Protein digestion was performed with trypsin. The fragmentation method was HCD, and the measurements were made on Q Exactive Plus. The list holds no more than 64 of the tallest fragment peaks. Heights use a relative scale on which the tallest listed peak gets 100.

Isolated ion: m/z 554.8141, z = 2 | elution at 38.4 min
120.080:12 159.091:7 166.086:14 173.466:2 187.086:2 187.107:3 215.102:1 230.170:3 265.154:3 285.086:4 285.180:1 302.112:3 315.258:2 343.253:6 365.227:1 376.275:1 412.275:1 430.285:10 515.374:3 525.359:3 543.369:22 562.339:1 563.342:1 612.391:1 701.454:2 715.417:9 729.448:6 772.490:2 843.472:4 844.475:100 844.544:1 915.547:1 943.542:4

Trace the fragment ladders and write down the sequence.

Given a precursor m/z of 554.8141 and a charge of 2+, the neutral mass equals 1107.614 Da.

b ladder from the N-terminus, baseline proton = 1.007:
b1 343.253: +342.246 = L/I with the terminal +229.16
b2 430.285: +87.032 = S
b3 543.369: +113.084 = L/I
b4 729.448: +186.079 = W
b5 844.475: +115.027 = D
b6 943.542: +99.067 = V
Difference between MH+ less water and the last b ion: 147.07 = F

With a calculated mass of 1107.617 Da, (+229.16)-ISLWDVF is the matched peptide. The masses do not tell L from I, so that choice is not read from the ladders.

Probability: 0.99
Explained peaks: 844.475 = b5, 543.369 = b3, 166.086 = y1, 120.080 = immonium F, 430.285 = b2, 159.091 = immonium W, 729.448 = b4, 343.253 = b1, 943.542 = b6, 302.112 = internal WD, 187.107 = internal DV-CO, 230.170 = intact tag, 515.374 = a3, 265.154 = y2, 525.359 = b3-H2O, 315.258 = a1, 701.454 = a4, 915.547 = a6, 412.275 = b2-H2O, 215.102 = internal DV